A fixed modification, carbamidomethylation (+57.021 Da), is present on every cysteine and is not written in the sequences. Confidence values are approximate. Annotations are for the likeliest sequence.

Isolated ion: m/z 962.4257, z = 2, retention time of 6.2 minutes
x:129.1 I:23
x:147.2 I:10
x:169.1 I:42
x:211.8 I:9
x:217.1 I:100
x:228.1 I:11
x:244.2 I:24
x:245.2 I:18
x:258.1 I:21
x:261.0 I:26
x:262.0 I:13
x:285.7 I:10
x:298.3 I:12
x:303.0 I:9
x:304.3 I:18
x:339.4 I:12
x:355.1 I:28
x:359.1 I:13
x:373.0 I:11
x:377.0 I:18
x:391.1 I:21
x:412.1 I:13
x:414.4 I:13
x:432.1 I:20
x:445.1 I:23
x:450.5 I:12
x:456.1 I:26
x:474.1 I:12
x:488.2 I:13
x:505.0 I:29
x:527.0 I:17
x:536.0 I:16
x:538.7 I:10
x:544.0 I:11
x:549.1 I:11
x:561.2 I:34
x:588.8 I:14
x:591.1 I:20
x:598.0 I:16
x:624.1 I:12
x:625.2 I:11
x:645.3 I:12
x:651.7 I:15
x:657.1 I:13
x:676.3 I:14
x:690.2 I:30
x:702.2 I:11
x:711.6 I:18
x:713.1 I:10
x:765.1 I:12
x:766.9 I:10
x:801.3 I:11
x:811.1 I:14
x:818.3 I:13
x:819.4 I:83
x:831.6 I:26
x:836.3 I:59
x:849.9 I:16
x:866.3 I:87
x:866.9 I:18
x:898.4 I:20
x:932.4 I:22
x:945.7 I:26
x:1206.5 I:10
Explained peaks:
y1 +K	147.2
y2 +R	303.0
y3 +E	432.1
y4 +E	561.2
y5 +E	690.2
y6 +E	819.4
y7 +L	932.4
y9 +CN	1206.5
y1-H2O	129.1
y6-H2O	801.3
a2	217.1
a4	474.1
Candidate sequences:
#1 LMEQDTCNLEEEERK [99%]
Mods: only the fixed ones
Chemical formula: C76H126N22O32S2
Theoretical neutral mass: 1922.8350 Da
Precursor error: +1.0 ppm
Intensity explained: 27%
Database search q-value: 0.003
Measured neutral mass: 1922.837 Da

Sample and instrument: Spectral libraries for DIA and PRM assays of viral proteins were also generated. For digestion, trypsin was used. The experiment used Orbitrap Fusion Lumos as its mass spectrometer. MS2 resolution: low (0.5 m/z tolerance).